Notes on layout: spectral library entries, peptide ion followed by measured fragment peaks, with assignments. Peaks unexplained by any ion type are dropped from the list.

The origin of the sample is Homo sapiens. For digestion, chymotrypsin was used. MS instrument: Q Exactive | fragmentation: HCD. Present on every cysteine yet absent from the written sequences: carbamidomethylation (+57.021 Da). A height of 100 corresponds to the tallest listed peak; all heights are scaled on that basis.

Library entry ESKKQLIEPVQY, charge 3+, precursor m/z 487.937
m/z:136.0757, height:76, ann:Y immonium
m/z:169.1334, height:29, ann:internal PV-CO
m/z:182.0813, height:100, ann:y1
m/z:197.1283, height:17, ann:internal PV
m/z:209.0922, height:8, ann:internal EP-H2O
m/z:215.1386, height:5, ann:internal IE-CO
m/z:227.1020, height:8, ann:internal EP
m/z:228.1346, height:5, ann:b4-H2O^2+
m/z:243.1336, height:6, ann:internal IE
m/z:292.1292, height:21, ann:y2-H2O
m/z:293.1122, height:39, ann:y2-NH3
m/z:310.1402, height:7, ann:y2
m/z:325.1875, height:13, ann:internal PVQ
m/z:455.2546, height:5, ann:b4-H2O
m/z:469.7711, height:12, ann:b8-H2O^2+
m/z:478.7736, height:13, ann:b8^2+
m/z:518.2946, height:30, ann:b9-H2O^2+
m/z:527.3002, height:35, ann:b9^2+
m/z:567.8330, height:9, ann:b10-H2O^2+
m/z:576.8368, height:5, ann:b10^2+
m/z:696.4070, height:6, ann:b6-H2O
m/z:714.4173, height:5, ann:b6
m/z:809.4930, height:9, ann:b7-H2O
m/z:827.4892, height:9, ann:b7
m/z:938.5338, height:10, ann:b8-H2O
m/z:956.5386, height:14, ann:b8
m/z:1152.6708, height:5, ann:b10
Posterior probability: 0.99

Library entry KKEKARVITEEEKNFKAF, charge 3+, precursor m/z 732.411
m/z:120.0808, height:8, ann:F immonium
m/z:129.1023, height:100, ann:b2^2+
m/z:166.0861, height:11, ann:y1
m/z:237.1225, height:10, ann:y2
m/z:257.1974, height:10, ann:b2
m/z:365.2189, height:10, ann:y3
m/z:477.3165, height:7, ann:b8^2+
m/z:592.3622, height:6, ann:b10^2+
m/z:626.3333, height:6, ann:y5
m/z:721.4058, height:13, ann:b12^2+
m/z:726.4069, height:16, ann:p-H2O^3+
m/z:726.7370, height:43, ann:p-NH3^3+
m/z:842.4757, height:11, ann:b14^2+
m/z:905.4955, height:8, ann:y15^2+
m/z:907.5007, height:8, ann:b15-NH3^2+
m/z:916.0076, height:19, ann:b15^2+
m/z:970.0186, height:30, ann:y16^2+
m/z:980.0554, height:8, ann:b16^2+
m/z:980.5574, height:11, ann:b16^2+ isotope
m/z:1012.5038, height:8, ann:y8
m/z:1034.0641, height:16, ann:y17^2+
Posterior probability: 0.99